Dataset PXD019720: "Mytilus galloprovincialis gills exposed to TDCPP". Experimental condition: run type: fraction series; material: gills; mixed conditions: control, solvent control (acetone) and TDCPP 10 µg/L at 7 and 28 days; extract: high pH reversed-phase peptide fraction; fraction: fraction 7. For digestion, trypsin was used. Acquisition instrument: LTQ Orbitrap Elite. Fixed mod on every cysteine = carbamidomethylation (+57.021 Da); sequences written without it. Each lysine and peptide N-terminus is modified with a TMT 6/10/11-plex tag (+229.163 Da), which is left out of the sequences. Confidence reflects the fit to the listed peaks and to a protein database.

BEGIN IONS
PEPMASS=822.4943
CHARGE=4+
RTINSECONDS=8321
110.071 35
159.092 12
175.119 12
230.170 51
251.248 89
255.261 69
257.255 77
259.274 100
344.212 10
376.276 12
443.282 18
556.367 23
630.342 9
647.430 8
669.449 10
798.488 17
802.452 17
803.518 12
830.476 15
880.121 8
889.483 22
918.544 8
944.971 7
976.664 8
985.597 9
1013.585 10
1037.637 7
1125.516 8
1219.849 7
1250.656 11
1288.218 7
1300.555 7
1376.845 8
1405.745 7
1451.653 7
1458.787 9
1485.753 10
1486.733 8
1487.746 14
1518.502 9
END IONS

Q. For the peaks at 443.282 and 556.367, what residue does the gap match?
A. Measured gap 113.085 versus residue mass 113.084: a match to leucine or isoleucine (L/I).

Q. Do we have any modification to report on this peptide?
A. No, there is none to report.

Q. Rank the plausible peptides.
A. NVIIEQSWGSPKITKDGVTVAK
Match confidence: high

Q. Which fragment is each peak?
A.
230.170 → whole tag
556.367 → b3
443.282 → b2
798.488 → b5
376.276 → y1
803.518 → y6
159.092 → imm(W)
669.449 → b4
344.212 → b1
1013.585 → b7
918.544 → y7
647.430 → y4
1376.845 → y9

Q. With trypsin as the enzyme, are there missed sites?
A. 2, C-terminal to K12 and K15.

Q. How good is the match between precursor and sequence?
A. The deviation from the calculated m/z of 822.4941 is +0.3 ppm.